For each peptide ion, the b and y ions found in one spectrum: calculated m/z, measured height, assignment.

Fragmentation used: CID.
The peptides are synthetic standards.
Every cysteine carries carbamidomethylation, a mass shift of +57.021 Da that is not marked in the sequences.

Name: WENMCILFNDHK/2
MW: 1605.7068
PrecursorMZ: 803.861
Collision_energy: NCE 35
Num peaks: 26
284.172 184 y2
316.129 197 b2
387.201 26 y6(2+)
399.199 66 y3
430.172 210 b3
513.242 289 y4
523.758 26 y8(2+)
561.213 105 b4
589.278 66 y9(2+)
646.300 986 y10(2+)
660.310 815 y5
710.821 184 y11(2+)
721.243 197 b5
730.808 79 b11(2+)
773.394 999 y6
834.327 131 b6
886.478 434 y7
947.411 171 b7
1046.509 697 y8
1094.480 105 b8
1177.549 302 y9
1208.523 39 b9
1291.592 434 y10
1323.550 237 b10
1420.635 26 y11
1460.609 92 b11

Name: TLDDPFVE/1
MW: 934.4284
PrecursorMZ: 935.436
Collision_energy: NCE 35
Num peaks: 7
445.193 20 b4
491.250 220 y4
542.246 10 b5
606.277 60 y5
689.314 140 b6
721.304 30 y6
788.383 999 b7

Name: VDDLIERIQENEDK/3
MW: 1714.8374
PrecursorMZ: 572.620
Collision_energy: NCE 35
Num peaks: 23
215.103 130 b2
262.140 40 y2
330.130 160 b3
421.224 40 b7(2+)
443.214 130 b4
477.766 40 b8(2+)
505.225 40 y4
516.259 140 y8(2+)
541.796 70 b9(2+)
556.298 110 b5
580.781 589 y9(2+)
606.317 20 b10(2+)
634.268 80 y5
637.323 619 y10(2+)
685.340 40 b6
693.865 200 y11(2+)
727.860 60 b12(2+)
751.378 999 y12(2+)
762.326 80 y6
785.373 20 b13(2+)
808.892 659 y13(2+)
841.441 20 b7
875.411 40 y7

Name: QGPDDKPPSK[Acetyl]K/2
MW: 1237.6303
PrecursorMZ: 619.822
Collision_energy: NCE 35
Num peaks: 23
283.140 10 b3
299.682 40 y5(2+)
317.218 50 y2
363.729 30 y6(2+)
398.167 70 b4
404.250 40 y3
421.243 380 y7(2+)
461.717 10 b9(2+)
478.756 30 y8(2+)
501.303 100 y4
513.194 190 b5
527.282 320 y9(2+)
546.770 230 b10(2+)
555.793 190 y10(2+)
598.356 999 y5
641.289 70 b6
726.451 679 y6
841.478 420 y7
922.427 30 b9
956.505 20 y8
1053.557 30 y9
1092.532 50 b10
1110.579 10 y10

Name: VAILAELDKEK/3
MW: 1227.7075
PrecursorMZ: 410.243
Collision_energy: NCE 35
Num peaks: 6
171.113 80 b2
284.197 20 b3
416.724 20 y7(2+)
473.266 130 y8(2+)
529.808 999 y9(2+)
565.327 360 y10(2+)

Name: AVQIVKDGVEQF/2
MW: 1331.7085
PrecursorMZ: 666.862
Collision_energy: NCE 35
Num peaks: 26
294.145 130 y2
299.171 360 b3
406.237 70 b8(2+)
412.255 380 b4
423.187 200 y3
455.771 20 b9(2+)
461.237 30 y8(2+)
511.324 599 b5
517.779 20 y9(2+)
520.293 170 b10(2+)
522.256 60 y4
579.277 60 y5
581.809 739 y10(2+)
584.322 999 b11(2+)
631.343 60 y11(2+)
639.419 200 b6
694.304 190 y6
754.446 90 b7
811.467 110 b8
822.399 719 y7
910.536 589 b9
921.468 569 y8
1034.552 360 y9
1039.578 440 b10
1162.610 40 y10
1167.637 60 b11

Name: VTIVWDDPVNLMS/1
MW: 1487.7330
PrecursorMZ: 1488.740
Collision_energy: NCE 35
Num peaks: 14
599.355 20 b5
660.339 130 y6
714.382 20 b6
775.365 60 y7
829.409 40 b7
890.392 20 y8
926.462 20 b8
1025.530 120 b9
1076.472 190 y9
1139.573 110 b10
1175.540 80 y10
1252.657 999 b11
1288.624 30 y11
1383.698 609 b12